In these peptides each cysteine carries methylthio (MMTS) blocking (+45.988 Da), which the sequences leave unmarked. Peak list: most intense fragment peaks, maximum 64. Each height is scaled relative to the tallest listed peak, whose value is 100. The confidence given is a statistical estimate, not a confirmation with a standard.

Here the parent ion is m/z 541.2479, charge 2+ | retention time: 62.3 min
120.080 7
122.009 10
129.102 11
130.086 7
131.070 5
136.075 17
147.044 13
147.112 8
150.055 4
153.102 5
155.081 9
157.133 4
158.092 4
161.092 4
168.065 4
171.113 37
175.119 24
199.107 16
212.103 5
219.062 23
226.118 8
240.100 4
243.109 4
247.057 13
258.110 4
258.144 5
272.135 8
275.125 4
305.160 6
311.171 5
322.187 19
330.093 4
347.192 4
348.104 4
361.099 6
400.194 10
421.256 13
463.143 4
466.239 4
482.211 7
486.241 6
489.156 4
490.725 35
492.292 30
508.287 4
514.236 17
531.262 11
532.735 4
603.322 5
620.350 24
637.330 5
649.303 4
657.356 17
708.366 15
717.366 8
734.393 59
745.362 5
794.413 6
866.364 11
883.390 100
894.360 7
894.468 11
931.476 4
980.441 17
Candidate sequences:
1) TPCNQAVFR (confidence 99%)
Chemical formula: C45H72N14O13S2; Backbone bonds with an ion: 8 of 8; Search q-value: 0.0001; Measured neutral mass: 1080.481 Da; Residues the ladder does not order: none
Ion assignments:
y7 883.390
y6 734.393
a2 171.113
y8++ 490.725
y4 492.292
y1 175.119
y5 620.350
internal-PC-CO 219.062
y2 322.187
y8 980.441
b2 199.107
internal-PC 247.057
y3 421.256
y7-NH3 866.364
y6-NH3 717.366
y8-NH3++ 482.211
Imm-F 120.080
y2-NH3 305.160
internal-PCN 361.099
y5-NH3 603.322
b3-H2O 330.093
b3 348.104
y1-NH3 158.092
internal-CNQA 463.143
internal-PCNQ 489.156
internal-NQ 243.109
prec-NH3++ 532.735

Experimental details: Sample organism: Marchantia polymorpha. The protein sample was treated with trypsin for digestion. MS/MS on Orbitrap Exploris 480, fragmentation by HCD.